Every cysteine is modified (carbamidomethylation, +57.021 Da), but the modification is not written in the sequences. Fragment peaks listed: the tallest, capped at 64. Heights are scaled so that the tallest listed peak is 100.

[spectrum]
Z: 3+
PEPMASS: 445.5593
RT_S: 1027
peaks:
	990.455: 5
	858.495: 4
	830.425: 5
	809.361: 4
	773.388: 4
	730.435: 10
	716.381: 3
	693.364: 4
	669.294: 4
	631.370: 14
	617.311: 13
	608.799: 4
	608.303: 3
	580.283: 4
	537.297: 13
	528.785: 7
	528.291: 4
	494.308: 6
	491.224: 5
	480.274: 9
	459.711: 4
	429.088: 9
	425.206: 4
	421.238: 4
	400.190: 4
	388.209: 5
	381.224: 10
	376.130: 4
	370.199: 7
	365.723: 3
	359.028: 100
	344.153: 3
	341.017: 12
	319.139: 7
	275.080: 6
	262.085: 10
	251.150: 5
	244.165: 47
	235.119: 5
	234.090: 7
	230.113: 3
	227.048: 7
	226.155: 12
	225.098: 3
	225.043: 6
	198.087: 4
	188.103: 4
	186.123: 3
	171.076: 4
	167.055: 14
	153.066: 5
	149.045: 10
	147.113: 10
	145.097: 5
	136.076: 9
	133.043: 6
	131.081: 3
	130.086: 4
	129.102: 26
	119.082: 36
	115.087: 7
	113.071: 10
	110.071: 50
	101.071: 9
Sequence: TCNTQVHLHPK
Estimated probability: 99%
Lower-ranked matches: -
PTMs: only the fixed ones | Elemental formula: C56H91N19O17S | Mass error: -0.0 ppm | Intensity explained: 47% | Bonds covered: 10 of 10 | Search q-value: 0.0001
Ions assigned:
- 110.071: Imm-H
- 244.165: y2
- 129.102: y1-H2O
- 631.370: y5
- 537.297: y9^2
- 617.311: y10^2
- 226.155: y2-H2O
- 262.085: b2
- 381.224: y3
- 730.435: y6
- 147.113: y1
- 480.274: y8^2
- 101.071: Imm-Q
- 528.785: y9-NH3^2
- 234.090: a2
- 133.043: Imm-C(cam)
- 494.308: y4
- 388.209: int HLH
- 528.291: y9-H2O^2
- 608.799: y10-NH3^2
- 858.495: y7
- 421.238: y7-NH3^2
- 130.086: y1-NH3
- 376.130: b3
- 608.303: y10-H2O^2
- 365.723: y6^2

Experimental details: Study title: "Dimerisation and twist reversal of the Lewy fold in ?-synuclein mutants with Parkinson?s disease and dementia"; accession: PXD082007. The sample is from Homo sapiens. Sample conditions: material: brain; extract: sarkosyl-insoluble fraction; method: label-free LC-MS/MS, Q Exactive Plus. Proteolysis: trypsin. Acquired with HCD fragmentation.